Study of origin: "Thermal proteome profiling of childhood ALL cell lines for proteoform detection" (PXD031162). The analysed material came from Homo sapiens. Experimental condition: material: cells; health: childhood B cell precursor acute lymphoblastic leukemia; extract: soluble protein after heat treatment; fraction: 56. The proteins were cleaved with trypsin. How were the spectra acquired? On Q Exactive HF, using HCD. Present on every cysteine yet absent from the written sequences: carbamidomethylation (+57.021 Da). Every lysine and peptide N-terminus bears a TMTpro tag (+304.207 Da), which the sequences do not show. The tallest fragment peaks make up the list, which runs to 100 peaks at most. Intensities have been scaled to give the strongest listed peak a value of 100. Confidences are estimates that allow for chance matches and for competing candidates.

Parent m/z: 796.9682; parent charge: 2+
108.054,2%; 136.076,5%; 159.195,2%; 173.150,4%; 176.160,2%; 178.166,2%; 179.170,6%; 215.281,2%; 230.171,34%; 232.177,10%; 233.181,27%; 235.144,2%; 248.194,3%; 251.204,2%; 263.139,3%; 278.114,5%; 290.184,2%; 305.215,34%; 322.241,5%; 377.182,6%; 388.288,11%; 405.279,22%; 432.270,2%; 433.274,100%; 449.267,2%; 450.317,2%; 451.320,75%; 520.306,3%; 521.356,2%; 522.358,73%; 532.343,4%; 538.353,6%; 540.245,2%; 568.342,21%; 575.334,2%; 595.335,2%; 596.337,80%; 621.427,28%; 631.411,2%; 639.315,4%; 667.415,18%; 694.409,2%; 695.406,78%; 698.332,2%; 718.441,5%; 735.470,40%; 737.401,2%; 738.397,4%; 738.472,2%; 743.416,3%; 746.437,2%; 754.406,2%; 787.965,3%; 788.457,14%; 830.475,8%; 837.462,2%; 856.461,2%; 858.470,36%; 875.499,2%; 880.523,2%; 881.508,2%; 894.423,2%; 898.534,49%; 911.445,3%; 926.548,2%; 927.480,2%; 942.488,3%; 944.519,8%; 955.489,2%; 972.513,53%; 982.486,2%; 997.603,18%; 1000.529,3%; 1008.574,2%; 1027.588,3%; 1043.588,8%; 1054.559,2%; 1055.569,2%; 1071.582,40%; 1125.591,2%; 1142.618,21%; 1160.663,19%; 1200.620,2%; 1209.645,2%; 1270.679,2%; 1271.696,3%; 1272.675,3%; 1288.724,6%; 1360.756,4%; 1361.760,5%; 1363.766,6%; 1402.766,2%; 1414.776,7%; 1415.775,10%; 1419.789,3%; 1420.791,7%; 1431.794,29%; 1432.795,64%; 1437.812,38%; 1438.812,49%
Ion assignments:
  451.32 y_1 +K
  522.36 y_2 +A
  621.43 y_3 +V
  735.47 y_4 +N
  898.53 y_5 +Y
  997.60 y_6 +V
  1160.66 y_7 +Y
  433.27 b_1 +Q
  596.34 b_2 +Y
  695.41 b_3 +V
  858.47 b_4 +Y
  972.51 b_5 +N
  1071.58 b_6 +V
  1142.62 b_7 +A
  718.44 y_4-NH3
  881.51 y_5-NH3
  955.49 b_5-NH3
  1054.56 b_6-NH3
  1125.59 b_7-NH3
  405.28 a_1
  568.34 a_2
  667.42 a_3
  830.48 a_4
  944.52 a_5
  1043.59 a_6
  787.97 parent-H2O^2+
  788.46 parent-NH3^2+
  235.14 internal-YV-CO
  263.14 internal-YV
  278.11 internal-YN
  377.18 internal-VYN
  540.25 internal-YVYN
  136.08 immonium Y
  305.22 whole tag
  1055.57 b_6-NH3 isotope
Putative peptide: QYVYNVAK, 99%
PTMs: only the fixed ones; Chemical formula: C62[13C]14H119N13[15N]4O19; Theoretical neutral mass: 1591.9219 Da; Share of listed intensity explained: 67%; Backbone bonds with an ion: 7 of 7; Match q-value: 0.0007; Protein: Isovaleryl-CoA dehydrogenase, mitochondrial (IVD, P26440); Protein positions: 341-348; Protein's organism: Homo sapiens; Order not fixed by the main ion series: none